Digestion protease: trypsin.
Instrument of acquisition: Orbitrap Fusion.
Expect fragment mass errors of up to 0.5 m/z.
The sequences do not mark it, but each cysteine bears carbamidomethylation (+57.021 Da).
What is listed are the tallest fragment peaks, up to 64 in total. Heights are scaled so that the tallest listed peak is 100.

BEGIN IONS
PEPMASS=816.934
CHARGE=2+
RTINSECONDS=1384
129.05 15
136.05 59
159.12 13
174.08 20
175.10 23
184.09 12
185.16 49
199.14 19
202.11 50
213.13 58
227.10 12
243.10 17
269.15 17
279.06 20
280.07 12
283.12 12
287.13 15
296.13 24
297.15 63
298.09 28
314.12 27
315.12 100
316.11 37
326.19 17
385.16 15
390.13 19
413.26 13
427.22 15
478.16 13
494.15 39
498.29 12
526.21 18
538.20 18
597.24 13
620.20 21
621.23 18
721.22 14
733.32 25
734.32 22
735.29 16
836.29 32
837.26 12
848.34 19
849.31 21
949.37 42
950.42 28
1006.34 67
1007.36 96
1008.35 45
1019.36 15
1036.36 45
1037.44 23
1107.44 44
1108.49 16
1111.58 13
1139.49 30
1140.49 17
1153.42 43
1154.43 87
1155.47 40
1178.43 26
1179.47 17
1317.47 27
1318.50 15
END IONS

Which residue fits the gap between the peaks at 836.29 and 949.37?
Taking the difference yields 113.08, in agreement with leucine or isoleucine (L/I), residue mass 113.08.

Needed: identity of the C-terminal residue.
N, asparagine.

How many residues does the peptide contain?
Number of residues: 15.

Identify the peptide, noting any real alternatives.
VILEAASIDRAPTYN
Conf.: secure, 99%

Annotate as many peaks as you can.
296.13: y2
494.15: y4
721.22: y6
836.29: y7
949.37: y8
1036.36: y9
1107.44: y10
1178.43: y11
213.13: b2
326.19: b3
526.21: b5
597.24: b6
1139.49: b11
279.06: y2-NH3
1019.36: y9-NH3
185.16: a2
427.22: a4
498.29: a5
1111.58: a11
136.05: imm(Y)
837.26: y7 13C
950.42: y8 13C
1037.44: y9 13C
1108.49: y10 13C
1140.49: b11 13C
1179.47: y11 13C

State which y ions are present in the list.
y2, y4, y6, y7, y8, y9, y10 and y11.

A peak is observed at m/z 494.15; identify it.
That's y4 at m/z 494.15, in other words the last 4 residues (PTYN), charge 1+.